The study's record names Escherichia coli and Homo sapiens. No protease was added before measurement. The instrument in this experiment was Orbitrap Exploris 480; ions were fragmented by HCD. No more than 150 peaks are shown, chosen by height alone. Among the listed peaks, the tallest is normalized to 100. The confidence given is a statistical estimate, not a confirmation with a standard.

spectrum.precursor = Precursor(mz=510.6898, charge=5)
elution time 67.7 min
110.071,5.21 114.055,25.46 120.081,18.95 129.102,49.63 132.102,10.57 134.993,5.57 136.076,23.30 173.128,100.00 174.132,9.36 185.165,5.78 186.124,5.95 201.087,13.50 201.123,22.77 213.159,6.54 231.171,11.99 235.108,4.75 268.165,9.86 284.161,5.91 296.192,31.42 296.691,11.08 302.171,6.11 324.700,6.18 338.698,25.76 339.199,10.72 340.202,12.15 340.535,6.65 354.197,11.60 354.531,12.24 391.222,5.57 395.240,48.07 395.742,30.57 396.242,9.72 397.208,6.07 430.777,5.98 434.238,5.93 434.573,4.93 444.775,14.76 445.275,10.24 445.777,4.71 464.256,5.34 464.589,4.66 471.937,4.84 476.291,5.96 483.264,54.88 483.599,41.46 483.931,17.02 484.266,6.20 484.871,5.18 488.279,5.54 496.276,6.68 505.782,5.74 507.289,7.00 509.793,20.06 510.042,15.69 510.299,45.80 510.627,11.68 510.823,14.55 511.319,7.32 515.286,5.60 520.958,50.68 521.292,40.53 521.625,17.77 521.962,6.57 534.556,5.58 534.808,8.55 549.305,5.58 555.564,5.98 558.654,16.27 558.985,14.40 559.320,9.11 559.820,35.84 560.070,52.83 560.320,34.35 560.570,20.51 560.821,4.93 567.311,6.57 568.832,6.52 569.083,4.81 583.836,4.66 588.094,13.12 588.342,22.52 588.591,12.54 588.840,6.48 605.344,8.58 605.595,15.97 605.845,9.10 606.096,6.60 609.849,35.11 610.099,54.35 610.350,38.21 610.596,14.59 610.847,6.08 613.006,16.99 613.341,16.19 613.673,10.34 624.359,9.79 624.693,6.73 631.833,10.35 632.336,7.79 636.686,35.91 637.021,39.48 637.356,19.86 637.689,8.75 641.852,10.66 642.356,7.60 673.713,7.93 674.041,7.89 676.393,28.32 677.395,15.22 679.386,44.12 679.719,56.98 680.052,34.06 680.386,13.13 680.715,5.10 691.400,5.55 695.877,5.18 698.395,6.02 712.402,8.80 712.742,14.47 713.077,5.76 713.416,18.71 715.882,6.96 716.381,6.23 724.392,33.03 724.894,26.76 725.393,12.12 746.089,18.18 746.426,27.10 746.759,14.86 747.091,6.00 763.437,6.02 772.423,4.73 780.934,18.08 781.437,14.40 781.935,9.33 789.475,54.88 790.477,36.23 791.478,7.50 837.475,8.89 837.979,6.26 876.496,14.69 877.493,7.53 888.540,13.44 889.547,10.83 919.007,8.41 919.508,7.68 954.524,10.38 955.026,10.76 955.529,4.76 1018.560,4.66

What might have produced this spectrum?
1) [Acetyl]-ASLTVKAYLLGKEDAAREIRRF (confidence 0.99)

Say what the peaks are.
* 114.055 = b(1)
* 120.081 = imm(F)
* 136.076 = imm(Y)
* 201.087 = b(2)
* 284.161 = internal-SLT-H2O
* 296.192 = y(4)²⁺
* 296.691 = y(4)²⁺ isotope
* 302.171 = internal-SLT
* 340.202 = y(8)³⁺
* 340.535 = y(8)³⁺ isotope
* 397.208 = b(4)-H2O
* 464.256 = y(11)³⁺
* 464.589 = y(11)³⁺ isotope
* 483.264 = y(12)³⁺
* 483.599 = y(12)³⁺ isotope
* 483.931 = y(12)³⁺ 2nd isotope
* 484.266 = y(12)³⁺ 3rd isotope
* 496.276 = b(5)-H2O
* 507.289 = precursor-NH3⁵⁺
* 520.958 = y(13)³⁺
* 521.292 = y(13)³⁺ isotope
* 521.625 = y(13)³⁺ 2nd isotope
* 521.962 = y(13)³⁺ 3rd isotope
* 558.654 = y(14)³⁺
* 558.985 = y(14)³⁺ isotope
* 559.320 = y(14)³⁺ 2nd isotope
* 567.311 = y(9)²⁺
* 613.006 = y(15)³⁺
* 613.341 = y(15)³⁺ isotope
* 613.673 = y(15)³⁺ 2nd isotope
* 631.833 = y(10)²⁺
* 632.336 = y(10)²⁺ isotope
* 636.686 = y(16)³⁺
* 637.021 = y(16)³⁺ isotope
* 637.356 = y(16)³⁺ 2nd isotope
* 637.689 = y(16)³⁺ 3rd isotope
* 679.386 = y(17)³⁺
* 679.719 = y(17)³⁺ isotope
* 680.052 = y(17)³⁺ 2nd isotope
* 680.386 = y(17)³⁺ 3rd isotope
* 695.877 = y(11)²⁺
* 712.402 = y(18)³⁺
* 712.742 = y(18)³⁺ isotope
* 713.077 = y(18)³⁺ 2nd isotope
* 713.416 = b(7)
* 715.882 = y(12)-NH3²⁺
* 716.381 = y(12)-NH3²⁺ isotope
* 724.392 = y(12)²⁺
* 724.894 = y(12)²⁺ isotope
* 725.393 = y(12)²⁺ 2nd isotope
* 746.089 = y(19)³⁺
* 746.426 = y(19)³⁺ isotope
* 746.759 = y(19)³⁺ 2nd isotope
* 747.091 = y(19)³⁺ 3rd isotope
* 772.423 = y(13)-NH3²⁺
* 780.934 = y(13)²⁺
* 781.437 = y(13)²⁺ isotope
* 781.935 = y(13)²⁺ 2nd isotope
* 919.007 = y(15)²⁺
* 919.508 = y(15)²⁺ isotope
* 954.524 = y(16)²⁺
* 955.026 = y(16)²⁺ isotope
* 955.529 = y(16)²⁺ 2nd isotope

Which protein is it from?
Sequestosome-1 (SQSTM1, Q13501, Homo sapiens), residues 2 to 23.

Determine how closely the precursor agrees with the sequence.
We calculate m/z 510.6898, so the error is 0.0 ppm.